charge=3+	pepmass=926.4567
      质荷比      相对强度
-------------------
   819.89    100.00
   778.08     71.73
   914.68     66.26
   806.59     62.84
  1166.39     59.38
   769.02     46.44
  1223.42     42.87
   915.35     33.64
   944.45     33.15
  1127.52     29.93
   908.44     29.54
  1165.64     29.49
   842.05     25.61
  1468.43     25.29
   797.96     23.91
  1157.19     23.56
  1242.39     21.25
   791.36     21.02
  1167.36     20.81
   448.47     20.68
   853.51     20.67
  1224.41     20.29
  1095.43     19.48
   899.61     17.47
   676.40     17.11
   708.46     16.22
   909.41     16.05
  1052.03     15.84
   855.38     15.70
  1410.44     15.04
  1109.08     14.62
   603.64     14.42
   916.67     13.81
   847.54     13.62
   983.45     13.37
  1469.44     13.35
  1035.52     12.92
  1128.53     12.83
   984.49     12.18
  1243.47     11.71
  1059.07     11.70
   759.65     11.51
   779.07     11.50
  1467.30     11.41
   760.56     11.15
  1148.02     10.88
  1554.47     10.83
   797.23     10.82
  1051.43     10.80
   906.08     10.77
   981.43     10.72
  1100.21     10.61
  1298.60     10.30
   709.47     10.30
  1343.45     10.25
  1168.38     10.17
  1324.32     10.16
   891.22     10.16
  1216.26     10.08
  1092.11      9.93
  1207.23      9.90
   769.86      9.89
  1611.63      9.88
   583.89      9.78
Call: HTGPGILSM[+15.9949]ANAGPNTN[+0.9840]GSQFFITTVK (confidence 75%); HTGPGILSM[+15.9949]ANAGPNTNGSQ[+0.9840]FFITTVK (confidence 20%)
Localization is not certain.
Precursor neutral mass: 2776.348 Da
Ions assigned (best match):
m/z 708.46: y6
m/z 855.38: y7
m/z 983.45: y8
m/z 1127.52: y10
m/z 1242.39: y11
m/z 1343.45: y12
m/z 778.08: y14++
m/z 1611.63: y15
m/z 806.59: y15++
m/z 842.05: y16++
m/z 1051.43: y20++
m/z 676.40: b7
m/z 981.43: b10
m/z 1095.43: b11
m/z 1166.39: b12
m/z 583.89: b12++
m/z 1223.42: b13
m/z 1035.52: b21++
m/z 1109.08: b22++
m/z 1165.64: b23++
m/z 1216.26: b24++
m/z 1207.23: b24-H2O++
m/z 1128.53: y10 isotope
m/z 1167.36: b12 isotope
m/z 1224.41: b13 isotope
m/z 1243.47: y11 isotope

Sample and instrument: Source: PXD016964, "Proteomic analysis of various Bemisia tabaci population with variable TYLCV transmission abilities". Sample: Bemisia tabaci. Experimental condition: material: whole adult insects; medium: cotton seedlings. Peptides were produced with trypsin as the protease. Analysis was carried out on LTQ Orbitrap Velos. Fragment m/z values are accurate only to about 0.5.